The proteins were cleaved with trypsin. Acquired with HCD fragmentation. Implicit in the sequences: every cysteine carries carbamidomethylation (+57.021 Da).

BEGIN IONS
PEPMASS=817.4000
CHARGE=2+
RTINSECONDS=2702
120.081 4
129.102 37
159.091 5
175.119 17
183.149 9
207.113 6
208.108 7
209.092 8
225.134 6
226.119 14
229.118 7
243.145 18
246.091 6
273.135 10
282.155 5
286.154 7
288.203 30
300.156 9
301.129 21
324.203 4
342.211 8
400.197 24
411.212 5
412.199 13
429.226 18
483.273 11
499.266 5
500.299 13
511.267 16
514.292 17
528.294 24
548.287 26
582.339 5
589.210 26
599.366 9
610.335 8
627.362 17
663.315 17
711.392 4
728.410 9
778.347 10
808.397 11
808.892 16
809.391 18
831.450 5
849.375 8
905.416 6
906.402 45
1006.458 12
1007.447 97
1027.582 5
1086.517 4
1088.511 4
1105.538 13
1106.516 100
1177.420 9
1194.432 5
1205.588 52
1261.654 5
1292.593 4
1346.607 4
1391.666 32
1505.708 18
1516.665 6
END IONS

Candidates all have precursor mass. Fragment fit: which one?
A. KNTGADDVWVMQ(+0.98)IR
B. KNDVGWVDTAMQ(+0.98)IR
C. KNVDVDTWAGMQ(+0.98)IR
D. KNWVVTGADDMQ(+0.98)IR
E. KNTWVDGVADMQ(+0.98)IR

D: KNWVVTGADDMQ(+0.98)IR. Count the b and y ions that match: 8 for A, 8 for B, 10 for C, 19 for D and 9 for E.

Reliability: secure
Fragment matches: 1106.516 y10; 1007.447 y9; 1205.588 y11; 906.402 y8; 1391.666 y12; 288.203 y2; 548.287 y4; 528.294 b4; 400.197 int NWV; 301.129 int NW; 809.391 parent-NH3²⁺ iso1; 243.145 b2; 429.226 b3; 1505.708 y13; 663.315 y5; 175.119 y1; 627.362 b5; 511.267 b4-NH3; 808.892 parent-NH3²⁺; 226.119 b2-NH3; 412.199 b3-NH3; 500.299 a4; 808.397 parent-H2O²⁺; 778.347 y6; 273.135 int NW-CO; 599.366 a5; 728.410 b6; 610.335 b5-NH3; 849.375 y7; 286.154 int WV; 225.134 b2-H2O; 499.266 int NWVV; 411.212 b3-H2O; 159.091 imm. W; 1346.607 b12; 1088.511 y10-H2O; 1086.517 b10